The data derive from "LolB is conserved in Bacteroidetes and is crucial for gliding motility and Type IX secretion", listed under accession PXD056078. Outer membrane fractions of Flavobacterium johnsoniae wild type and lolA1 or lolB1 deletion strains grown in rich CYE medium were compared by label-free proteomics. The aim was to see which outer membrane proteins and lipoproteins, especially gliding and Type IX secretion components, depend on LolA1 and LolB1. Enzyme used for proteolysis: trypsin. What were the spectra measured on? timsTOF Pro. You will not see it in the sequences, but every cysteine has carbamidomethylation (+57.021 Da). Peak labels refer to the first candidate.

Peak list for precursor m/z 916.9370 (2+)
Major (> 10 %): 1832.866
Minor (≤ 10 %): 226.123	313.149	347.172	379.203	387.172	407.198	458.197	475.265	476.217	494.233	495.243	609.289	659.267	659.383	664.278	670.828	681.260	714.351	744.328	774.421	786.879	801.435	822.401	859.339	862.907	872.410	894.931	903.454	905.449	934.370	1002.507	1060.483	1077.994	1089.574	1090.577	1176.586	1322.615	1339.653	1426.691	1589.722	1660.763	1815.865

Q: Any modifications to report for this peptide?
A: No reportable modification.

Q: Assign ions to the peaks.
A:
347.172	y(3) +GDR
475.265	y(4) +K
659.383	y(6) +AL
774.421	y(7) +D
903.454	y(8) +E
1002.507	y(9) +V
1089.574	y(10) +S
1176.586	y(11) +S
1339.653	y(12) +Y
1426.691	y(13) +S
1589.722	y(14) +Y
1660.763	y(15) +A
407.198	b(4)
494.233	b(5) +S
744.328	b(7) +YS
1322.615	y(12)-NH3
786.879	y(14)-NH3++
822.401	y(15)-NH3++
872.410	y(16)-H2O++
226.123	b(3)-H2O
476.217	b(5)-H2O
379.203	a(4)
1832.866	parent
1090.577	y(10) 13C

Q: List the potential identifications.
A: ATAYSYSSVEDALKGDR
ID confidence: 0.99